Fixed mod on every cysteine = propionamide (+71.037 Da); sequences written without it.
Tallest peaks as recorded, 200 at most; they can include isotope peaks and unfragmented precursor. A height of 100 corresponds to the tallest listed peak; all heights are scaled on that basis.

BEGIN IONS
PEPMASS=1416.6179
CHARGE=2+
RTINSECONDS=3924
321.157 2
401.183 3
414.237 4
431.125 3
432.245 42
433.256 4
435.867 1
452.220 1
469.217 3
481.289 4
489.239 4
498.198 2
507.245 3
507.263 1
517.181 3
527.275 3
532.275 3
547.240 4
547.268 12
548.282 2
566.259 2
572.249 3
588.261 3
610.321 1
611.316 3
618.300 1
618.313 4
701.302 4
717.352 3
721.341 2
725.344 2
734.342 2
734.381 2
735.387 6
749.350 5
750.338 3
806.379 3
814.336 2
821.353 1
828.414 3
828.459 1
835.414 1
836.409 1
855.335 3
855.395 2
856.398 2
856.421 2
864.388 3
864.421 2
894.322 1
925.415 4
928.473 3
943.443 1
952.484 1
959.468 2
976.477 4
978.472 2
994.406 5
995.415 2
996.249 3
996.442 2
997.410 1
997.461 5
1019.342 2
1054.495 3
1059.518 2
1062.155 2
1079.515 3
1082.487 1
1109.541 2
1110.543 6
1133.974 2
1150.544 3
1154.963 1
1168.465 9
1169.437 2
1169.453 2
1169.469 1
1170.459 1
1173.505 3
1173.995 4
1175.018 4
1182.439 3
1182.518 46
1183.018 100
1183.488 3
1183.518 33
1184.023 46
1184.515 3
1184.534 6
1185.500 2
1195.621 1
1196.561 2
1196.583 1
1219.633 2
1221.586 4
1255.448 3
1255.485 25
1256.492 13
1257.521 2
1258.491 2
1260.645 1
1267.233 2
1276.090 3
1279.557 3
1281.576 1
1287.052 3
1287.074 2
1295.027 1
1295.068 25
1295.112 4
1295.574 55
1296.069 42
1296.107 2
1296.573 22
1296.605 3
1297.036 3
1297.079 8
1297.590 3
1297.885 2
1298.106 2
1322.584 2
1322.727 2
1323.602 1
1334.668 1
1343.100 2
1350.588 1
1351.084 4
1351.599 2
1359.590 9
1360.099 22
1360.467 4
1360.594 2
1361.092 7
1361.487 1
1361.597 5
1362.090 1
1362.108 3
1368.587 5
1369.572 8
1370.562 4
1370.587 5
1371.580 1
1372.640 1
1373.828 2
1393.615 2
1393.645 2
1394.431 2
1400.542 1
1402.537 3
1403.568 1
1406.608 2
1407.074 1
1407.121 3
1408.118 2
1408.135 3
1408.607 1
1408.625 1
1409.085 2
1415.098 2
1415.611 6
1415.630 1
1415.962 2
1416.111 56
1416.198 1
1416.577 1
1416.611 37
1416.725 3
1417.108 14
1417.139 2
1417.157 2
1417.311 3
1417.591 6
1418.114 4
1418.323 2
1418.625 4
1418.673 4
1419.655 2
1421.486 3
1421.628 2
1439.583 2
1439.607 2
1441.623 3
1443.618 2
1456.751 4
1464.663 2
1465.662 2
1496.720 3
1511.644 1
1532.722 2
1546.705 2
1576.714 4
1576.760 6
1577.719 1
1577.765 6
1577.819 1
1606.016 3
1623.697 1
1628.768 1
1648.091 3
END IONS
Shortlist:
* [+43.0058]-AEPQPPSGGLTDEAALSCCSDADPSTK, 85%
Elemental formula: C114H182N32O48S2
Theoretical neutral mass: 2831.2226 Da
Precursor mass error: -0.5 ppm
Share of listed intensity explained: 57%
Bond coverage: 15 of 26
Species: Homo sapiens
Measured neutral mass: 2831.221 Da
Residues whose order the peaks leave open: P3-Q4, P6-S7, L10-E13, C19-D21, P24-K27
Fragment matches: {"432.245": "y4", "547.268": "y5", "618.313": "y6", "994.406": "y9", "1168.465": "y10", "1255.485": "y11", "1368.587": "y12", "1439.607": "y13", "1133.974": "y22(2+)", "1182.518": "y23(2+)", "1295.068": "y25(2+)", "1359.590": "y26(2+)", "566.259": "b5", "750.338": "b7", "864.388": "b9", "1322.584": "b13", "1393.615": "b14", "1464.663": "b15", "414.237": "y4-H2O", "1421.628": "y13-H2O", "1173.505": "y23-H2O(2+)", "1350.588": "y26-H2O(2+)", "1351.084": "y26-NH3(2+)", "959.468": "b10-H2O", "1416.611": "prec(2+)", "995.415": "y9+i", "1169.469": "y10+i", "1183.018": "y23(2+)+i", "1183.518": "y23(2+)+2i", "1184.023": "y23(2+)+3i", "1256.492": "y11+i", "1295.574": "y25(2+)+i", "1296.069": "y25(2+)+2i", "1296.573": "y25(2+)+3i", "1360.099": "y26(2+)+i", "1360.594": "y26(2+)+2i", "1361.092": "y26(2+)+3i", "1417.108": "prec(2+)+i", "1465.662": "b15+i"}

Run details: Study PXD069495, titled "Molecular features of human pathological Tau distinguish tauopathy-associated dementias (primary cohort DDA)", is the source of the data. The sample was sourced from Homo sapiens. Recorded for this sample: material: cerebral cortex; clinical group: chronic traumatic encephalopathy; extract: sarkosyl-insoluble fraction. The protease here was trypsin. Instrument used: timsTOF Pro.